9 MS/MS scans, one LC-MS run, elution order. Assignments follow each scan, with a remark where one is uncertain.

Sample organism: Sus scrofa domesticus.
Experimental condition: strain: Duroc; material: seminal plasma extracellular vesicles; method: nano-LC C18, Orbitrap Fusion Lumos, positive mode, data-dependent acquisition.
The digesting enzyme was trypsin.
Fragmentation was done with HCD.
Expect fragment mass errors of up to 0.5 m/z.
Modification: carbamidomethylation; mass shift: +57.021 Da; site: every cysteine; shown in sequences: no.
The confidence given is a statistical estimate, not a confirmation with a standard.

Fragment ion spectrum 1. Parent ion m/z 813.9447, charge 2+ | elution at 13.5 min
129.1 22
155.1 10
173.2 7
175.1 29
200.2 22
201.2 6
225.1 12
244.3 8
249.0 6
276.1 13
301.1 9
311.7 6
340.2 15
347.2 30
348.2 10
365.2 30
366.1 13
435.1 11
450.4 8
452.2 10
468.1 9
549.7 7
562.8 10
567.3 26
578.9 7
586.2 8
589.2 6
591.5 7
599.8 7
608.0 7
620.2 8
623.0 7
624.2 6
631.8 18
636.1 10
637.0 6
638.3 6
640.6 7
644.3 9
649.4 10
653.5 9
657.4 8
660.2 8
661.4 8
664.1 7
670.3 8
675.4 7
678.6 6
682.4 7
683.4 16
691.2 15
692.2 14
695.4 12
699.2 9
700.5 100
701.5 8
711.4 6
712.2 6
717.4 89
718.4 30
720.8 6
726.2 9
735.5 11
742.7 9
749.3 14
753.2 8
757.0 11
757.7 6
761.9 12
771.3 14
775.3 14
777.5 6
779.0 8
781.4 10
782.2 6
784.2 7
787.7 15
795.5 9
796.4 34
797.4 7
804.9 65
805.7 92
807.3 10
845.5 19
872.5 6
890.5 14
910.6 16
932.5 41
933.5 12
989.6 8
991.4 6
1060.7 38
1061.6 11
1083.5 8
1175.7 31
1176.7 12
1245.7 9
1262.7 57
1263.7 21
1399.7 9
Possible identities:
- NLHSDKSKPGQFIR (99%)
Fragment assignments: 175.1: y1; 200.2: a2; 347.2: b3-18; 365.2: b3; 435.1: b4-17; 452.2: b4; 567.3: b5; 631.8: y11(2+); 695.4: b6; 700.5: y12(2+); 717.4: y6; 718.4: y6+i; 757.0: y13(2+); 804.9: precursor-18(2+); 845.5: y7; 910.6: b8; 932.5: y8; 933.5: y8+i; 1060.7: y9; 1061.6: y9+i; 1175.7: y10; 1176.7: y10+i; 1262.7: y11; 1263.7: y11+i; 1399.7: y12

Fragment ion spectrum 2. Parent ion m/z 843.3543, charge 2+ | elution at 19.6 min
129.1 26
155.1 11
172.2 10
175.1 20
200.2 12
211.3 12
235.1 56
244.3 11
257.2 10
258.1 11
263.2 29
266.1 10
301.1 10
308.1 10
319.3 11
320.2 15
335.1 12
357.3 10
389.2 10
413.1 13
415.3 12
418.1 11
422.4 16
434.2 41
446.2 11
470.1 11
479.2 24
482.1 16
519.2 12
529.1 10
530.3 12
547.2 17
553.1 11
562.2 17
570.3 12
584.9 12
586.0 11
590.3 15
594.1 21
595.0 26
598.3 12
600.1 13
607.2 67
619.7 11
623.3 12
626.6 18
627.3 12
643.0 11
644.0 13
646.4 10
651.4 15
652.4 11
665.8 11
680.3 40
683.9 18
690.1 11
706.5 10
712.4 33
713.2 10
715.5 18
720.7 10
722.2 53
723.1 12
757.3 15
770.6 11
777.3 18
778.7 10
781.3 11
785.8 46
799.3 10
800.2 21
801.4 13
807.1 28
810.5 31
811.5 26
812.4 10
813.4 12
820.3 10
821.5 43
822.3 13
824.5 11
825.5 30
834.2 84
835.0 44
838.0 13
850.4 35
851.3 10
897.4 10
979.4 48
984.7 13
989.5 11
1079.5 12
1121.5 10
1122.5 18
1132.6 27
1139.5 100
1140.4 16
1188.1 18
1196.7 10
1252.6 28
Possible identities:
- DFGNICEKDQGSCR (99%)
Fragment assignments: 175.1: y1; 235.1: a2; 263.2: b2; 320.2: b3; 335.1: y2; 434.2: b4; 479.2: y4; 519.2: a5; 530.3: b5-17; 547.2: b5; 570.3: y9(2+); 607.2: y5; 683.9: y11(2+); 712.4: y12(2+); 722.2: y6; 723.1: y6+i; 785.8: y13(2+); 834.2: precursor-18(2+); 850.4: y7; 851.3: y7+i; 979.4: y8; 1079.5: b9; 1121.5: y9-18; 1122.5: y9-17; 1139.5: y9; 1140.4: y9+i; 1252.6: y10

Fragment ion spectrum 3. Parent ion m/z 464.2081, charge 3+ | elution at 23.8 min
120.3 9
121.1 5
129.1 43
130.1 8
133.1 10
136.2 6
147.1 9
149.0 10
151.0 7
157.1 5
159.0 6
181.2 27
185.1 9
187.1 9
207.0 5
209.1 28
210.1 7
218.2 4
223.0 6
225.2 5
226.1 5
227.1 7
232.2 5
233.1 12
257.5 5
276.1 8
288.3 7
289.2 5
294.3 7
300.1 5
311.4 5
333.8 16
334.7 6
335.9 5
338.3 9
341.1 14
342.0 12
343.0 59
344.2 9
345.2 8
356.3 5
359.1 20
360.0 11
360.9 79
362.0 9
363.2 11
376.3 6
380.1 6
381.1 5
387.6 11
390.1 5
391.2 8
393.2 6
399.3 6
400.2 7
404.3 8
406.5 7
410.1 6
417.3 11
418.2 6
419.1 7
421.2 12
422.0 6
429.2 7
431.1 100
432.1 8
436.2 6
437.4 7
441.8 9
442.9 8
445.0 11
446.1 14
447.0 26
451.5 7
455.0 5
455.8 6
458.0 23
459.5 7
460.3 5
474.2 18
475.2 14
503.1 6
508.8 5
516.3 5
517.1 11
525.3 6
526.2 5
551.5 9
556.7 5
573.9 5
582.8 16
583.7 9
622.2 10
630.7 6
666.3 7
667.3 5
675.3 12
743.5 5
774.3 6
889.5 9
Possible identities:
- EPDCDVYRSHL (85%)
Fragment assignments: 136.2: imm(Y); 209.1: b2-18; 227.1: b2; 338.3: y5(2+); 356.3: y3; 359.1: b6(2+); 387.6: y6(2+); 431.1: b7-18(2+); 582.8: y9(2+); 675.3: y5; 774.3: y6; 889.5: y7

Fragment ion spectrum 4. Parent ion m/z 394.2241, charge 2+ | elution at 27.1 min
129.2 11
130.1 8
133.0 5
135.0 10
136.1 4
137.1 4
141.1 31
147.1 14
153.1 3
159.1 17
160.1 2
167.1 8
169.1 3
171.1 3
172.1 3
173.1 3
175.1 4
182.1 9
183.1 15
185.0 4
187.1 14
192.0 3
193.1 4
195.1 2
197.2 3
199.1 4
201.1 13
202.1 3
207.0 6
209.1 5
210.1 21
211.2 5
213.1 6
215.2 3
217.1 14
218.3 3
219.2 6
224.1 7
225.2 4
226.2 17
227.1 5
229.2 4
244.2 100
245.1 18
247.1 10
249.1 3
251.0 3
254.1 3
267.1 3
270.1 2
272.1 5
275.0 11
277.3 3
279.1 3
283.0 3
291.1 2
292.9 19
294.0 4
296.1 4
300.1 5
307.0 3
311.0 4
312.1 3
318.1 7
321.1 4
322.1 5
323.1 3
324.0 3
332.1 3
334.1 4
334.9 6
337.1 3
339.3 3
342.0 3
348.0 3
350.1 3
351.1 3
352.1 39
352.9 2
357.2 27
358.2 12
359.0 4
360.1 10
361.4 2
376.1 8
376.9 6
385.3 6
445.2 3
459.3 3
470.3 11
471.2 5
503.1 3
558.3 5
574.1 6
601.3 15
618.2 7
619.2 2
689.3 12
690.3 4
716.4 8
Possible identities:
- ADMILPK (99%)
Fragment assignments: 147.1: y1; 159.1: a2; 169.1: b2-18; 187.1: b2; 226.2: y2-18; 244.2: y2; 300.1: b3-18; 318.1: b3; 357.2: y3; 470.3: y4; 471.2: y4+i; 601.3: y5; 716.4: y6

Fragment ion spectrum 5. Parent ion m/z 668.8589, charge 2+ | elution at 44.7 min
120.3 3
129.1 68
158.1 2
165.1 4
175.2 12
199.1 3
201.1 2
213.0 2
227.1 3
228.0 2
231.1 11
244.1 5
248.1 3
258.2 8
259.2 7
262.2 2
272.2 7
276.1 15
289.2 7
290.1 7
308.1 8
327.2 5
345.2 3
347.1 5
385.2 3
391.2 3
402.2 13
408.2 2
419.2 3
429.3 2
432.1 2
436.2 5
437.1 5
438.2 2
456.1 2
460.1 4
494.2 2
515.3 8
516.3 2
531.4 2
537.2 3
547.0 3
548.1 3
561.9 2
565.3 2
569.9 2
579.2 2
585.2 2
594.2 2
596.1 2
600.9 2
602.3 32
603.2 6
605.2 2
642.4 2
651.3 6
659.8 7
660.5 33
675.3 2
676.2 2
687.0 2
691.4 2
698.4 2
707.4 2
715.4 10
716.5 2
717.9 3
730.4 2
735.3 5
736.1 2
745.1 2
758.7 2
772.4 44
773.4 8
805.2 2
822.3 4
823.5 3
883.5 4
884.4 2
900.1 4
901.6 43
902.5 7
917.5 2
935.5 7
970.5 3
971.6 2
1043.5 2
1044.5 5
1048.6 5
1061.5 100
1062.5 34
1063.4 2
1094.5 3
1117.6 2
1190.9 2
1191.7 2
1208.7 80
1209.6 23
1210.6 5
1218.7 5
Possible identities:
- KFCEGLSILNR (99%)
Fragment assignments: 175.2: y1; 248.1: a2; 258.2: b2-18; 272.2: y2-17; 276.1: b2; 289.2: y2; 385.2: y3-17; 402.2: y3; 408.2: a3; 419.2: b3-17; 436.2: b3; 515.3: y4; 516.3: y4+i; 537.2: a4; 548.1: b4-17; 565.3: b4; 602.3: y5; 603.2: y5+i; 605.2: b5-17; 698.4: y6-17; 715.4: y6; 716.5: y6+i; 772.4: y7; 773.4: y7+i; 883.5: y8-18; 901.6: y8; 902.5: y8+i; 917.5: b8-18; 935.5: b8; 1043.5: y9-18; 1044.5: y9-17; 1048.6: b9; 1061.5: y9; 1062.5: y9+i; 1208.7: y10; 1209.6: y10+i

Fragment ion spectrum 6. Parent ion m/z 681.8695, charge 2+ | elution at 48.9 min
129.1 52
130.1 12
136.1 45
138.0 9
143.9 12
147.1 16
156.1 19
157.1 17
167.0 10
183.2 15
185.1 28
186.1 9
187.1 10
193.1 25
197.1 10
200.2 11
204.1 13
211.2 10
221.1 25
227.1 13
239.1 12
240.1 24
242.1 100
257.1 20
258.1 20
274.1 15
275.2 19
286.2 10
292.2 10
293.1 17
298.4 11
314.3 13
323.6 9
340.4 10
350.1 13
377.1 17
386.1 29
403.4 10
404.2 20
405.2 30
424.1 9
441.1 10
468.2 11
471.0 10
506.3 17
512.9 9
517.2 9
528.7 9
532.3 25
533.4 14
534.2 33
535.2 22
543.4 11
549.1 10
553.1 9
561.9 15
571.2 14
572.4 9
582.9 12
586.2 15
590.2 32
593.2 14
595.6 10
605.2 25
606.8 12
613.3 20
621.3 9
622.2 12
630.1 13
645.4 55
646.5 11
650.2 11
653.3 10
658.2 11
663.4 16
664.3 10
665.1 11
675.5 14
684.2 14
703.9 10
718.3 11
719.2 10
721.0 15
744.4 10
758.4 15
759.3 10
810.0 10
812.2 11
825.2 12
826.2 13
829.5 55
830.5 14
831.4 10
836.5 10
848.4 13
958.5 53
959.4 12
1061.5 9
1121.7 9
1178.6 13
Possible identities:
- [Formyl]-GVGYEAILKEQK (85%)
Fragment assignments: 129.1: y1-18; 136.1: imm(Y); 147.1: y1; 167.0: b2-18; 185.1: b2; 242.1: b3; 275.2: y2; 404.2: y3; 405.2: b4; 532.3: y4; 534.2: b5; 590.2: y10(2+); 605.2: b6; 645.4: y5; 646.5: y5+i; 718.3: b7; 758.4: y6; 829.5: y7; 830.5: y7+i; 958.5: y8; 1121.7: y9; 1178.6: y10

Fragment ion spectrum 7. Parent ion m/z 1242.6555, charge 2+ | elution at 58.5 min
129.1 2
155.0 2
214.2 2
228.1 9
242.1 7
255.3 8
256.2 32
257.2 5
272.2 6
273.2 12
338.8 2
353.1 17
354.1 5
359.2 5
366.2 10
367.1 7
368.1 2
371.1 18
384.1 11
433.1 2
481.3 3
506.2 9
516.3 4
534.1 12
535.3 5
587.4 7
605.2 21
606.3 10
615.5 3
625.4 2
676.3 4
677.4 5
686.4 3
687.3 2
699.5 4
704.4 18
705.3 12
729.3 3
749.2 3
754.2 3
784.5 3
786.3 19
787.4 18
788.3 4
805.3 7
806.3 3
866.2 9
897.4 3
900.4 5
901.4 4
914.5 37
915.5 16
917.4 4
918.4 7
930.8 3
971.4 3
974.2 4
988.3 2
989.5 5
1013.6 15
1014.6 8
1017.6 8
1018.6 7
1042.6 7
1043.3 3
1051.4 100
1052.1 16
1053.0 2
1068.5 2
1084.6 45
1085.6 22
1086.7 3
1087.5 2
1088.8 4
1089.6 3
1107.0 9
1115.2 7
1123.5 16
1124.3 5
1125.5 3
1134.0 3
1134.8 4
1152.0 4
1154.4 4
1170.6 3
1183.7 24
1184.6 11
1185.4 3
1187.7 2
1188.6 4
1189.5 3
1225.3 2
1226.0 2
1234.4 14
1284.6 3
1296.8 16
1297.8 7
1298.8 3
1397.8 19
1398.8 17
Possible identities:
- [Formyl]-NLQPGSEYAVTLVAVKGNQQSPR (55%)
Fragment assignments: 228.1: a2; 256.2: b2; 272.2: y2; 359.2: y3; 366.2: b3-18; 384.1: b3; 481.3: b4; 625.4: b6; 699.5: y13(2+); 729.3: y6; 784.5: y15(2+); 786.3: y7; 866.2: y16(2+); 897.4: y8-17; 900.4: b8-17; 914.5: y8; 915.5: y8+i; 917.4: b8; 971.4: b9-17; 1013.6: y9; 1014.6: y9+i; 1051.4: y20(2+); 1084.6: y10; 1085.6: y10+i; 1087.5: b10; 1107.0: b21(2+); 1170.6: b11-18; 1183.7: y11; 1184.6: y11+i; 1188.6: b11; 1189.5: b11+i; 1284.6: b12-17; 1296.8: y12; 1297.8: y12+i; 1397.8: y13; 1398.8: y13+i

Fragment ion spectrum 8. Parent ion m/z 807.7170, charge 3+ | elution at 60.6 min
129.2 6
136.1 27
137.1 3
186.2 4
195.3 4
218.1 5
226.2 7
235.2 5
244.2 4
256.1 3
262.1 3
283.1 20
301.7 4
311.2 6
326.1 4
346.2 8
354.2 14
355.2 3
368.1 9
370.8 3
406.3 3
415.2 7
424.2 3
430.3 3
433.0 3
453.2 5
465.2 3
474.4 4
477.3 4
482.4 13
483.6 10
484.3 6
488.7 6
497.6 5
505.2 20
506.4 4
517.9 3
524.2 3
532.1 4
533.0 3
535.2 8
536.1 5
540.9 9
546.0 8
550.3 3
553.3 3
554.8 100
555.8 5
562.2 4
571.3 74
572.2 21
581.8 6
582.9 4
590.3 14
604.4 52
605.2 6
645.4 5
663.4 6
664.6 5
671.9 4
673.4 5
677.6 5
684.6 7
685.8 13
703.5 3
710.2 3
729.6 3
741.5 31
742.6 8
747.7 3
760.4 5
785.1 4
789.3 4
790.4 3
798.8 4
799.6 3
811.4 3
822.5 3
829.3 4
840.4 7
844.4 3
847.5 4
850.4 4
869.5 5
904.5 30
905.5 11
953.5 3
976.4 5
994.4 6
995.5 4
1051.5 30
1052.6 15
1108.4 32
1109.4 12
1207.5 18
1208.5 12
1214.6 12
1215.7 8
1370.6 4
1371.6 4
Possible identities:
- [Formyl]-DSHHPASSFNVYFYGIPQGAKA (65%)
- DS[Formyl]HHPASSFNVYFYGIPQGAKA (15%)
Localization is not certain.
Fragment assignments, assuming the first: 136.1: imm(Y); 218.1: y2; 301.7: b5(2+); 346.2: y4; 368.1: b3; 474.4: y5; 505.2: b4; 553.3: y6-18; 554.8: b10(2+); 571.3: y6; 572.2: y6+i; 604.4: b11(2+); 673.4: b6; 685.8: b12(2+); 741.5: y8; 742.6: y8+i; 760.4: b7; 829.3: b8-18; 847.5: b8; 869.5: b15(2+); 904.5: y9; 905.5: y9+i; 976.4: b9-18; 994.4: b9; 995.5: b9+i; 1051.5: y10; 1052.6: y10+i; 1108.4: b10; 1109.4: b10+i; 1207.5: b11; 1208.5: b11+i; 1214.6: y11; 1215.7: y11+i; 1370.6: b12; 1371.6: b12+i

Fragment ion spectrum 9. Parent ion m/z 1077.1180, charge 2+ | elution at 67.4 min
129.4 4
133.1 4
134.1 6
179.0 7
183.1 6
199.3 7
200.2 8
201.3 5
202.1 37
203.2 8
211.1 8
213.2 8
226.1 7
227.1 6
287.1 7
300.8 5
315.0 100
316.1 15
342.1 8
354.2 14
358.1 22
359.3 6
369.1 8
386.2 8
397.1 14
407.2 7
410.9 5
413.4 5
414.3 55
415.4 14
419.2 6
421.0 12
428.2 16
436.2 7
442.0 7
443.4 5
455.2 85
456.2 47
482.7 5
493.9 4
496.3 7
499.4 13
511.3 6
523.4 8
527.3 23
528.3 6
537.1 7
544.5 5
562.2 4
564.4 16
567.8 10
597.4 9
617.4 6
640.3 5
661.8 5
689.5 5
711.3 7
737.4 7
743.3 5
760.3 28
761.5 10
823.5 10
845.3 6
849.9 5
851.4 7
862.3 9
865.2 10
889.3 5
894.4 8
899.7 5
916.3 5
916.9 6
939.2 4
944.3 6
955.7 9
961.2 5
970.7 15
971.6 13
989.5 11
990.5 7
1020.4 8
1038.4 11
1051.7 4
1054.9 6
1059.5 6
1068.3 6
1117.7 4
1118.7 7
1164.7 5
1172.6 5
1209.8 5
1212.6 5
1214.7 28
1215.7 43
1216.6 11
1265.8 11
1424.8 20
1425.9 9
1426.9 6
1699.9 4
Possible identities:
- SNLVISDPIPGAKPLPVPPEL (99%)
Fragment assignments: 202.1: b2; 287.1: a3; 315.0: b3; 358.1: y3; 359.3: y3+i; 386.2: a4; 397.1: b4-17; 414.3: b4; 415.4: b4+i; 455.2: y4; 499.4: a5; 527.3: b5; 528.3: b5+i; 597.4: b6-17; 711.3: b7-18; 989.5: y9; 990.5: y9+i; 1117.7: y11; 1164.7: b12; 1214.7: y12; 1424.8: y14; 1425.9: y14+i